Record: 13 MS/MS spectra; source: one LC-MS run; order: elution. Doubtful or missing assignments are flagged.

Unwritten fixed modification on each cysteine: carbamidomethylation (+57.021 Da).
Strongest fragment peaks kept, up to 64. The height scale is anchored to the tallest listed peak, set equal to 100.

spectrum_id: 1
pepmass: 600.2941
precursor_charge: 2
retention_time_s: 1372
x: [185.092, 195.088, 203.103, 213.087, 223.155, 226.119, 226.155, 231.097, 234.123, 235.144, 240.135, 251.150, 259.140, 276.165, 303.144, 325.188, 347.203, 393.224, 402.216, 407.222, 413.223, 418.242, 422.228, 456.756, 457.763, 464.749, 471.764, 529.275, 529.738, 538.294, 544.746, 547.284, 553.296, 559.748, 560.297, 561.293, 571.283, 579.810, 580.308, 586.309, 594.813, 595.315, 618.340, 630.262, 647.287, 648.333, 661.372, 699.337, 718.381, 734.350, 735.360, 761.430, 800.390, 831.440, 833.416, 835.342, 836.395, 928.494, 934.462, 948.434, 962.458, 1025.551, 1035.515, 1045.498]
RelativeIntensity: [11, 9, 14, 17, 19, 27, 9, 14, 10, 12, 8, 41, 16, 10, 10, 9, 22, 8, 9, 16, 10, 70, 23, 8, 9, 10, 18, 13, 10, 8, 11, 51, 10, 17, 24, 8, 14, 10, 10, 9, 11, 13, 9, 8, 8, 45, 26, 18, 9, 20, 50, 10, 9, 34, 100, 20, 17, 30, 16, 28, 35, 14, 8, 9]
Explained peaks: 226.119 is b_3 | 259.140 is y_2-NH3 | 276.165 is y_2 | 347.203 is y_3 | 418.242 is y_4 | 1045.498 is y_11
Candidates, best first:
1) GPAMPAAADAATR | 0.70
2) LHICDHFTR picked at isotope +1 | 0.10
3) something else | 0.20

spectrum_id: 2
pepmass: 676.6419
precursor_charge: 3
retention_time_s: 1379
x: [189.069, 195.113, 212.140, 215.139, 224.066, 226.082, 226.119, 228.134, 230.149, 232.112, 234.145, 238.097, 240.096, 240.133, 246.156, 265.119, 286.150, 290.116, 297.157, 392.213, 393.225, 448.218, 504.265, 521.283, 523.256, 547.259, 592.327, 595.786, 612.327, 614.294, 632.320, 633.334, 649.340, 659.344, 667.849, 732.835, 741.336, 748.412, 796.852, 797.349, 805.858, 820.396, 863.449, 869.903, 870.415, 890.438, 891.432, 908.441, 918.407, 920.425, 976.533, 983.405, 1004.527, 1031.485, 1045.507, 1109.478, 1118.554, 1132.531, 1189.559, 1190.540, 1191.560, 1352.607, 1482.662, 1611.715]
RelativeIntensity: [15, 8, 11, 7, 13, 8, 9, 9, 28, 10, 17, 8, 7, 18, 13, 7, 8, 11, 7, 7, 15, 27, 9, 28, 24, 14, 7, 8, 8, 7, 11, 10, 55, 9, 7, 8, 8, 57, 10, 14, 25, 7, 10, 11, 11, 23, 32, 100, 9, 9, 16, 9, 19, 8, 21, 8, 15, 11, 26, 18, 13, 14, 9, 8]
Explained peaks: 189.069 is b_2 | 212.140 is internal TK-H2O | 228.134 is internal VQ | 230.149 is internal TK | 246.156 is y_2 | 290.116 is b_3 | 393.225 is y_3 | 504.265 is y_4-NH3 | 521.283 is y_4 | 523.256 is y_8^2 | 547.259 is b_5 | 632.320 is y_5-NH3 | 649.340 is y_5 | 741.336 is y_12^2 | 748.412 is y_6 | 796.852 is y_13-H2O^2 | 797.349 is y_13-NH3^2 | 805.858 is y_13^2 | 869.903 is y_14^2 | 908.441 is y_7 | 918.407 is b_16-H2O^2 | 920.425 is y_15^2 | 983.405 is b_9 | 1045.507 is y_8 | 1132.531 is y_9 | 1189.559 is y_10 | 1352.607 is y_11
Candidates, best first:
1) GMTKEEYGSHCVQQFAR | 0.99
Error: +2.4 ppm; Cleavages seen: 14 of 16

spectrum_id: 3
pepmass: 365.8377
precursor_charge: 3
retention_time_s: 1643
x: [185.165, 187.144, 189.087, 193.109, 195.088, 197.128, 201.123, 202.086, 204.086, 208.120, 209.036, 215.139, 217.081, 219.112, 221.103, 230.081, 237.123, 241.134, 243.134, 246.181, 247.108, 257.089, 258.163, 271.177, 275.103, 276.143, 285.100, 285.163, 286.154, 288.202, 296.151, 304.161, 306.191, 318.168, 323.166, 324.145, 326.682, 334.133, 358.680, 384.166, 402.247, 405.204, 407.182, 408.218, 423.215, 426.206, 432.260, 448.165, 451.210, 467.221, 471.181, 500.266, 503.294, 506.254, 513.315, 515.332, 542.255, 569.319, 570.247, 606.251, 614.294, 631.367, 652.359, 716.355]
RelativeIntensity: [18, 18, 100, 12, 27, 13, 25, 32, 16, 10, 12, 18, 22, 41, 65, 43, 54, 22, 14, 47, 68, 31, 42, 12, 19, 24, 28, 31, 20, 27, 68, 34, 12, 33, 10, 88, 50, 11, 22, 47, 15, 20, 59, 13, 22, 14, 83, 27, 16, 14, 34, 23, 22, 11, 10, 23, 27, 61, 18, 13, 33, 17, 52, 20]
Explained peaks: 189.087 is a_2 | 208.120 is y_3-NH3^2 | 217.081 is b_2 | 246.181 is y_2 | 285.163 is y_4^2 | 326.682 is y_5-CH4SO^2 | 358.680 is y_5^2 | 423.215 is internal HWV | 432.260 is y_3 | 448.165 is internal YM(ox)H | 471.181 is internal M(ox)HW | 569.319 is y_4 | 570.247 is internal M(ox)HWV | 652.359 is y_5-CH4SO | 716.355 is y_5
Candidates, best first:
1) DTYM(ox)HWVK | 0.99
Error: +5.2 ppm; Cleavages seen: 5 of 7

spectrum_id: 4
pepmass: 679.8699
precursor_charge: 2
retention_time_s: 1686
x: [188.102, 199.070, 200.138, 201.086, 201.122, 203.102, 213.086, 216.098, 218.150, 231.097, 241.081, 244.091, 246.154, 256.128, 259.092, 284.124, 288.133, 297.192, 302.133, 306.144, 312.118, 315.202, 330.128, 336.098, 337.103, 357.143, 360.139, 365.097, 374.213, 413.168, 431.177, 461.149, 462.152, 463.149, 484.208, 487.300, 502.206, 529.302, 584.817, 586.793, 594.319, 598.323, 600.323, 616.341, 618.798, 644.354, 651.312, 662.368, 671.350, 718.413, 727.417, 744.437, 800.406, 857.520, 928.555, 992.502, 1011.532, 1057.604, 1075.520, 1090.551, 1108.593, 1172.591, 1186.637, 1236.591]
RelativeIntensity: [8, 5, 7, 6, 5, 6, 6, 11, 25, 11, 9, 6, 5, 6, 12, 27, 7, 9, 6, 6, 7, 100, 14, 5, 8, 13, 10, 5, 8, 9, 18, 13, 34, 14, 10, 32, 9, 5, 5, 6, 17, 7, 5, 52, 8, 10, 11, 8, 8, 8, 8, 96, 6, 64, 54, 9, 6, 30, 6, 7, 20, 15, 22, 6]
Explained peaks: 201.086 is internal EA | 203.102 is internal TE-CO | 213.086 is internal TE-H2O | 231.097 is internal TE | 241.081 is internal EE-H2O | 246.154 is y_2 | 259.092 is internal EE | 284.124 is b_3-H2O | 302.133 is b_3 | 312.118 is internal EEA-H2O | 330.128 is internal EEA | 360.139 is internal TEE | 374.213 is y_3 | 413.168 is b_4-H2O | 431.177 is b_4 | 484.208 is b_5-H2O | 487.300 is y_4 | 502.206 is b_5 | 529.302 is y_9^2 | 584.817 is y_10-H2O^2 | 598.323 is y_5-H2O | 616.341 is y_5 | 644.354 is y_11^2 | 671.350 is prec-NH3^2 | 727.417 is y_6-NH3 | 744.437 is y_6 | 857.520 is y_7 | 928.555 is y_8 | 1057.604 is y_9 | 1186.637 is y_10
Candidates, best first:
1) ATEEAIKELQAR | 0.99
Error: +3.8 ppm; Cleavages seen: 10 of 11

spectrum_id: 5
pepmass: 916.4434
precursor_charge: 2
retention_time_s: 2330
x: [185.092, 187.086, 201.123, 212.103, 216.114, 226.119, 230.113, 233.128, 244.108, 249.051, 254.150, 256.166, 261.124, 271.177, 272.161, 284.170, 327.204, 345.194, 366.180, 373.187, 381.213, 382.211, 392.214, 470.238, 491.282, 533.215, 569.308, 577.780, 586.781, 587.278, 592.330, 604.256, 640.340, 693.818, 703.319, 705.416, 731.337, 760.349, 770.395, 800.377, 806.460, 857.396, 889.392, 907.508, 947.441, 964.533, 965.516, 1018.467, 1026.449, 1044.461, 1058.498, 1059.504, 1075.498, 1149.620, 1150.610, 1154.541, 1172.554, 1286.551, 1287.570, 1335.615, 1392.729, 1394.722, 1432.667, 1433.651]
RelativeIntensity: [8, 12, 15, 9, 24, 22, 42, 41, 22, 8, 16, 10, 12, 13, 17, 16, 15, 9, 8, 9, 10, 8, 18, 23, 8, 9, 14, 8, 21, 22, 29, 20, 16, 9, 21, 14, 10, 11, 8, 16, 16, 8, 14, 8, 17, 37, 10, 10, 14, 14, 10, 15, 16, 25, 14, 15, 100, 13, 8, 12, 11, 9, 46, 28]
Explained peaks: 226.119 is internal PGA | 254.150 is b_3-H2O | 272.161 is b_3 | 284.170 is y_2 | 373.187 is internal PGAF | 382.211 is b_4-H2O | 470.238 is y_4 | 533.215 is internal PGAFC | 569.308 is y_5 | 577.780 is y_11-H2O^2 | 586.781 is y_11^2 | 587.278 is y_11^2 13C | 604.256 is internal PGAFCA | 640.340 is y_6 | 800.377 is y_7 | 947.441 is y_8 | 1018.467 is y_9 | 1075.498 is y_10 | 1154.541 is y_11-H2O | 1172.554 is y_11 | 1335.615 is y_12 | 1432.667 is y_13
Candidates, best first:
1) AVTQPYPGAFCAVGEHK | 0.99
Error: -0.0 ppm; Cleavages seen: 12 of 16

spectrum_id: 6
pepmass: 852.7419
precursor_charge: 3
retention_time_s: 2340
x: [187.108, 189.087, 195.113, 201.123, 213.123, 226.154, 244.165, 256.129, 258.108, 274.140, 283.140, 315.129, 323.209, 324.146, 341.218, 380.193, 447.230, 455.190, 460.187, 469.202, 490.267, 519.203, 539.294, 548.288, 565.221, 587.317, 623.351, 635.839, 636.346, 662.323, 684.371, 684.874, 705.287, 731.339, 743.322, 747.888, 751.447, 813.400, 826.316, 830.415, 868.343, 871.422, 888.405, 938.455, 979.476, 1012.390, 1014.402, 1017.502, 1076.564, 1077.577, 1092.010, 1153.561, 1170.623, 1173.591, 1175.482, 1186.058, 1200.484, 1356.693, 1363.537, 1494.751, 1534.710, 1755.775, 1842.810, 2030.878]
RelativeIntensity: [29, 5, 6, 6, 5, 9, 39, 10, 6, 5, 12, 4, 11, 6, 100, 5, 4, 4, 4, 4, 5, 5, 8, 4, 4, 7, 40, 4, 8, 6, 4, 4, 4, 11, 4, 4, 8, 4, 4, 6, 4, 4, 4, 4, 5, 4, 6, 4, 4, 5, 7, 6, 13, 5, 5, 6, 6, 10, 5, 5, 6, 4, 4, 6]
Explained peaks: 187.108 is b_2 | 189.087 is internal ST | 195.113 is internal PP | 226.154 is y_2-H2O | 244.165 is y_2 | 256.129 is b_3-H2O | 274.140 is b_3 | 283.140 is internal PGQ | 323.209 is y_3-H2O | 324.146 is internal HW | 341.218 is y_3 | 380.193 is internal PGQP | 519.203 is internal SYMH | 623.351 is y_6 | 751.447 is y_7 | 1170.623 is y_10 | 1200.484 is b_11 | 1356.693 is y_11 | 2030.878 is b_17
Candidates, best first:
1) SVSTSGYSYMHWYQQKPGQPPK | 0.90
Error: +5.3 ppm; Cleavages seen: 9 of 21

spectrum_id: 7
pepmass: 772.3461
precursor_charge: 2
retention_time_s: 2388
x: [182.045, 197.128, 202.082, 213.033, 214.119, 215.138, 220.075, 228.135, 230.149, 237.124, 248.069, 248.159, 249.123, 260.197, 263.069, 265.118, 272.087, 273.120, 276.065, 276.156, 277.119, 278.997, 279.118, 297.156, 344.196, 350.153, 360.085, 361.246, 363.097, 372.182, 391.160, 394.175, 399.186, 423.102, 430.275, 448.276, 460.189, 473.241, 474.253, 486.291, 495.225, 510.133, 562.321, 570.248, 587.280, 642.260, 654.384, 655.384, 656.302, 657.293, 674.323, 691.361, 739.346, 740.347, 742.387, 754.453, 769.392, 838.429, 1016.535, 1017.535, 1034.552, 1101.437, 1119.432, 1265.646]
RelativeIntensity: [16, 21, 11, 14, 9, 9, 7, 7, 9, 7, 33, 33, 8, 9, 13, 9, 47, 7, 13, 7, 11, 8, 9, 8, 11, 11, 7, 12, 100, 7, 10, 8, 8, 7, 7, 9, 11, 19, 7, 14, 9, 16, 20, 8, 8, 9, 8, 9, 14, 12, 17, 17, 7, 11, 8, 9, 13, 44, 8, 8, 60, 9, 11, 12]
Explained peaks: 197.128 is internal PV | 202.082 is internal NS | 215.138 is internal IT | 220.075 is a_2 | 230.149 is y_2-H2O | 248.069 is b_2 | 248.159 is y_2 | 249.123 is internal FE-CO | 263.069 is internal DM(ox) | 276.065 is internal CD | 277.119 is internal FE | 344.196 is internal PVF | 361.246 is y_3 | 363.097 is b_3 | 391.160 is internal FEN | 423.102 is internal CDM(ox) | 448.276 is y_4 | 473.241 is internal PVFE | 510.133 is b_4 | 562.321 is y_5 | 587.280 is internal PVFEN | 691.361 is y_6 | 740.347 is prec-CH4SO^2 | 838.429 is y_7 | 1016.535 is y_9-H2O | 1017.535 is y_9-H2O 13C | 1034.552 is y_9
Candidates, best first:
1) SCDM(ox)PVFENSITK | 0.99
Error: +5.3 ppm; Cleavages seen: 9 of 12

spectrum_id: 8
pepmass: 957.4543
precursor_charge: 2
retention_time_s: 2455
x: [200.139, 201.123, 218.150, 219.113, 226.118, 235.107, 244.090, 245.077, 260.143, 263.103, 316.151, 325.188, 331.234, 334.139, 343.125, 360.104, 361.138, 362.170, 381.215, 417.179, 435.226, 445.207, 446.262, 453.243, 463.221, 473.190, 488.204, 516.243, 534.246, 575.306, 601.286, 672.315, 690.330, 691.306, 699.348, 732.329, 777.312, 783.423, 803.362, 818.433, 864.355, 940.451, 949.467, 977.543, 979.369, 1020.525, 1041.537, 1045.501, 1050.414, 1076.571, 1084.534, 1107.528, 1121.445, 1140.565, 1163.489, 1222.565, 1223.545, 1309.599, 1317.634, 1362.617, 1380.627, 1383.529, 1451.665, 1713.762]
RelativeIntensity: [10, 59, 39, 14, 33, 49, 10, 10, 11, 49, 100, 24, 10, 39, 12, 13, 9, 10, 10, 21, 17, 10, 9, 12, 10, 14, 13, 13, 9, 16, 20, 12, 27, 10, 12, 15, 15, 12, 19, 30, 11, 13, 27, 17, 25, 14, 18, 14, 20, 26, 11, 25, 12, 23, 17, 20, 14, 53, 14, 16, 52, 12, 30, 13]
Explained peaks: 200.139 is y_2-H2O | 201.123 is b_2 | 218.150 is y_2 | 219.113 is internal FA | 235.107 is internal DF-CO | 245.077 is internal DE | 260.143 is internal MK | 263.103 is internal DF | 316.151 is b_3 | 331.234 is y_3 | 334.139 is internal DFA | 360.104 is internal DED | 361.138 is internal ASDS | 362.170 is internal VDF | 435.226 is a_4 | 445.207 is b_4-H2O | 446.262 is y_4 | 463.221 is b_4 | 473.190 is internal DEDI | 516.243 is b_5-H2O | 575.306 is y_5 | 672.315 is y_6-H2O | 690.330 is y_6 | 818.433 is y_7 | 949.467 is y_8 | 1107.528 is y_10 | 1222.565 is y_11 | 1309.599 is y_12 | 1362.617 is y_13-H2O | 1380.627 is y_13 | 1451.665 is y_14 | 1713.762 is y_16
Candidates, best first:
1) TVDFAASDSAMKDEDIAK | 0.90
Error: +11.3 ppm; Cleavages seen: 14 of 17

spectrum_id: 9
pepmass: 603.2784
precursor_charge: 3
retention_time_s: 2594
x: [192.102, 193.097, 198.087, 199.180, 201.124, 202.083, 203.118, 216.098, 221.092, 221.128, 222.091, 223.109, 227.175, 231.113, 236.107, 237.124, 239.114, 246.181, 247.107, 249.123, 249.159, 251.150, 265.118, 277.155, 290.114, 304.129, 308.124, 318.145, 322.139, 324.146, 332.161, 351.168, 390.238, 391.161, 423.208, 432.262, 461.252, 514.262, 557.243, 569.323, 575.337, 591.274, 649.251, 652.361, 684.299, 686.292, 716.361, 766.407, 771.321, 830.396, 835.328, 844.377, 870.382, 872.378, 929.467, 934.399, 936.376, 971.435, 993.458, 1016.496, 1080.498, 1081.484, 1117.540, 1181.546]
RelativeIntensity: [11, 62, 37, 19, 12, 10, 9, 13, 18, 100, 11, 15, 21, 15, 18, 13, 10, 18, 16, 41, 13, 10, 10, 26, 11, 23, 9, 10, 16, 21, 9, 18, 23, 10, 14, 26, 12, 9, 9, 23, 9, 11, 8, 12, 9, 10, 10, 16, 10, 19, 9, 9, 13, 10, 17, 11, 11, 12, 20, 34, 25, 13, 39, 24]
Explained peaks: 198.087 is b_3-H2O | 216.098 is b_3 | 246.181 is y_2 | 432.262 is y_3 | 569.323 is y_4 | 591.274 is y_9^2 | 652.361 is y_5-CH4SO | 716.361 is y_5 | 830.396 is y_6 | 929.467 is y_7-CH4SO | 993.458 is y_7 | 1016.496 is y_8-CH4SO | 1080.498 is y_8 | 1117.540 is y_9-CH4SO | 1181.546 is y_9
Candidates, best first:
1) ASGYTFTSYNM(ox)HWVK | 0.99
Error: +5.4 ppm; Cleavages seen: 9 of 14

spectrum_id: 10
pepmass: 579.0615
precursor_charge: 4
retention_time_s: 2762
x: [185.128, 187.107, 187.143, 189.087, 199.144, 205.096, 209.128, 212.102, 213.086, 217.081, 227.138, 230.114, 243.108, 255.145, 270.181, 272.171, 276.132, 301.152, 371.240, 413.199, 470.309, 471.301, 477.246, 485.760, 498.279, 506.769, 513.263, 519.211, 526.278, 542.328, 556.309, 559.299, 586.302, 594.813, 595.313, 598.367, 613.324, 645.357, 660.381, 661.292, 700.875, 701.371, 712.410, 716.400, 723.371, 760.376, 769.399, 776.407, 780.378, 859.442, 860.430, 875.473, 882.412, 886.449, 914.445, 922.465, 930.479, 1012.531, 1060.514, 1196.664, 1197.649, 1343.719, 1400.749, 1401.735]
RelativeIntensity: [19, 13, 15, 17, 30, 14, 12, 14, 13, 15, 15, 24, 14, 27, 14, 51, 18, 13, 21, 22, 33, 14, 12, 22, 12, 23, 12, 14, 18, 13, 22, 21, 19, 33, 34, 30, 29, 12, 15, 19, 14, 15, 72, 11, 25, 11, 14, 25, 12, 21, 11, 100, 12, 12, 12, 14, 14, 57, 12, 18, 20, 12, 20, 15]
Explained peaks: 185.128 is internal LA | 199.144 is internal VV | 205.096 is internal GF | 212.102 is internal GAT-H2O | 230.114 is internal GAT | 243.108 is internal NQ | 255.145 is y_2-NH3 | 272.171 is y_2 | 371.240 is y_3 | 470.309 is y_4 | 477.246 is b_10-NH3^2 | 485.760 is b_10^2 | 506.769 is y_8^2 | 542.328 is b_6 | 559.299 is b_11^2 | 586.302 is b_12-NH3^2 | 594.813 is b_12^2 | 595.313 is b_12^2 13C | 598.367 is y_5 | 700.875 is y_12^2 | 701.371 is y_12^2 13C | 712.410 is y_6 | 769.399 is y_13^2 | 875.473 is y_7 | 886.449 is y_15^2 | 922.465 is b_17^2 | 1012.531 is y_8 | 1196.664 is y_10 | 1343.719 is y_11 | 1400.749 is y_12
Candidates, best first:
1) KGATLAFSHGFAIHYNQVVPR | 0.99
Error: -0.4 ppm; Cleavages seen: 13 of 20

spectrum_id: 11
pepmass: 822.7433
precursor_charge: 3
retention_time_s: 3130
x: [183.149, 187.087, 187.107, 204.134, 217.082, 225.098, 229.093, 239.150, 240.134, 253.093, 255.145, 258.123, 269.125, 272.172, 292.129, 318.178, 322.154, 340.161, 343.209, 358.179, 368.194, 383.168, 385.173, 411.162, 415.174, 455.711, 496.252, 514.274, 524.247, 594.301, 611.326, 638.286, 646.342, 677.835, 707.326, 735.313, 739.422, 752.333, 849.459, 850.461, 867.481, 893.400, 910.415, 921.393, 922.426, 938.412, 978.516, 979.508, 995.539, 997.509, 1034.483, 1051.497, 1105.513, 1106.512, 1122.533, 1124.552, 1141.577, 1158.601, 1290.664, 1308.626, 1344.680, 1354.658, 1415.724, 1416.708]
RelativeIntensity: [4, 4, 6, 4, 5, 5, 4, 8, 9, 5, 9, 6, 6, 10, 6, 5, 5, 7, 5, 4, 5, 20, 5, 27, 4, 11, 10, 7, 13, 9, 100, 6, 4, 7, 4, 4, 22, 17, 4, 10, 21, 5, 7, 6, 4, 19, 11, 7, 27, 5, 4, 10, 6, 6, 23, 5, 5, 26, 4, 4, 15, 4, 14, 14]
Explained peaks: 225.098 is internal DH-CO | 229.093 is internal NN | 253.093 is internal DH | 255.145 is y_2-NH3 | 258.123 is internal AW | 269.125 is internal PGN | 272.172 is y_2 | 292.129 is internal YQ | 340.161 is internal PGNA | 343.209 is y_3 | 383.168 is a_4 | 411.162 is b_4 | 415.174 is internal NNW | 496.252 is a_5 | 514.274 is y_5 | 524.247 is b_5 | 594.301 is y_6-NH3 | 611.326 is y_6 | 638.286 is b_6 | 735.313 is b_7-NH3 | 739.422 is y_7 | 752.333 is b_7 | 850.461 is y_8-NH3 | 867.481 is y_8 | 910.415 is a_8 | 921.393 is b_8-NH3 | 938.412 is b_8 | 978.516 is y_9-NH3 | 995.539 is y_9 | 1051.497 is b_9 | 1105.513 is b_10-NH3 | 1106.512 is b_10-NH3 13C | 1122.533 is b_10 | 1141.577 is y_10-NH3 | 1158.601 is y_10 | 1344.680 is y_11 | 1415.724 is y_12
Candidates, best first:
1) ASDHINNWLAWYQQKPGNAPR | 0.99
Error: +3.7 ppm; Cleavages seen: 15 of 20

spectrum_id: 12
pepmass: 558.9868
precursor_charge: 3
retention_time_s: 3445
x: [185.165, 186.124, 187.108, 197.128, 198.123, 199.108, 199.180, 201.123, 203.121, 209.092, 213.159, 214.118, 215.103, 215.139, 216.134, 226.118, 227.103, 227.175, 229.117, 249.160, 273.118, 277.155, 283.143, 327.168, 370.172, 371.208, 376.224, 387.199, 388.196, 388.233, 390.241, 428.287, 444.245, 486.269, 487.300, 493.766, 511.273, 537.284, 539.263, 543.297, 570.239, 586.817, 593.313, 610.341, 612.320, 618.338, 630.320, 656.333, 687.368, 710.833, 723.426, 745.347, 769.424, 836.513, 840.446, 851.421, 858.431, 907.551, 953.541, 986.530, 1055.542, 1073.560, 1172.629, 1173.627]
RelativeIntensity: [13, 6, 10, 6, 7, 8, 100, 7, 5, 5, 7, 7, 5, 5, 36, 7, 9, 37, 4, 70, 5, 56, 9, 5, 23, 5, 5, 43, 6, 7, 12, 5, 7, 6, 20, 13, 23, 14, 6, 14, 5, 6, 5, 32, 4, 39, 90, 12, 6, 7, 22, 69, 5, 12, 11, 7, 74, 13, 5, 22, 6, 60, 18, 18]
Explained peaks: 185.165 is internal LV-CO | 187.108 is internal VS | 197.128 is internal VP | 198.123 is internal SK-H2O | 199.180 is a_2 | 201.123 is internal LD-CO | 213.159 is internal LV | 216.134 is internal SK | 227.175 is b_2 | 229.117 is internal LD | 249.160 is internal IY-CO | 273.118 is y_2-NH3 | 277.155 is internal IY | 370.172 is y_3-NH3 | 376.224 is internal YLV | 387.199 is y_3 | 390.241 is b_3 | 428.287 is internal LVSK | 444.245 is internal SKLD | 486.269 is y_4 | 493.766 is y_9^2 | 537.284 is y_10^2 | 586.817 is y_11^2 | 630.320 is y_6 | 745.347 is y_7 | 858.431 is y_8 | 986.530 is y_9 | 1055.542 is y_10-H2O | 1073.560 is y_10 | 1172.629 is y_11 | 1173.627 is y_11 13C
Candidates, best first:
1) LIYLVSKLDSGVPDR | 0.99
Error: +2.0 ppm; Cleavages seen: 10 of 14

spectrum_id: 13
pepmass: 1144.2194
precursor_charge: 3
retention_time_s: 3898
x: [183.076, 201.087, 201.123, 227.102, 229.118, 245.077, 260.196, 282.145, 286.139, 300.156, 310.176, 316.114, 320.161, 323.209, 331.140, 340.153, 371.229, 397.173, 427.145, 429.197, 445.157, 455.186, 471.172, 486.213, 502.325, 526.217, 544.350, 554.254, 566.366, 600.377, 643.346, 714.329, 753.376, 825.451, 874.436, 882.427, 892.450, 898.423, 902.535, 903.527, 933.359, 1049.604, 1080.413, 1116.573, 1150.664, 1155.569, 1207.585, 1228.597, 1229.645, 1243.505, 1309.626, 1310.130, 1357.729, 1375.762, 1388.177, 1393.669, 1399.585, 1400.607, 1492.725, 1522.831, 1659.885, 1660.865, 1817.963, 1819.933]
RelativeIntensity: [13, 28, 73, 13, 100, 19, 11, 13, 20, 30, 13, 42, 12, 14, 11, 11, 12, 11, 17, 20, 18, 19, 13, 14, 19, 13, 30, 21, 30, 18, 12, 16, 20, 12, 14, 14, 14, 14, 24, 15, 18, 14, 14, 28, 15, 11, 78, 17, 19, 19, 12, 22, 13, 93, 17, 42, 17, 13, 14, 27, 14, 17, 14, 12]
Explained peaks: 201.123 is a_2 | 229.118 is b_2 | 260.196 is y_2 | 282.145 is b_3-H2O | 286.139 is internal DLG | 300.156 is b_3 | 316.114 is internal AED | 320.161 is internal GVY | 371.229 is y_3-H2O | 429.197 is b_4 | 445.157 is internal EAED | 502.325 is y_4 | 526.217 is b_5-H2O | 714.329 is b_7 | 902.535 is y_9 | 1049.604 is y_10 | 1150.664 is y_11 | 1309.626 is y_22^2 | 1310.130 is y_22^2 13C | 1357.729 is y_13-H2O | 1375.762 is y_13 | 1492.725 is y_26-H2O^2 | 1522.831 is y_14 | 1659.885 is y_15 | 1817.963 is y_17
Candidates, best first:
1) VEAEDLGVYYCWQGTHFPQTFGGGTKLEIK | 0.90
Error: +0.7 ppm; Cleavages seen: 14 of 29
Looks chimeric with: ALGTPNNEVWPEVESLQDYK/2 at m/z 1145.06, with 310.176 is y_2 | 753.376 is y_6 | 882.427 is y_7 | 1207.585 is y_10 | 1393.669 is y_11

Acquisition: Enzyme used for proteolysis: trypsin. Tandem mass spectra were obtained on Q Exactive by means of HCD fragmentation.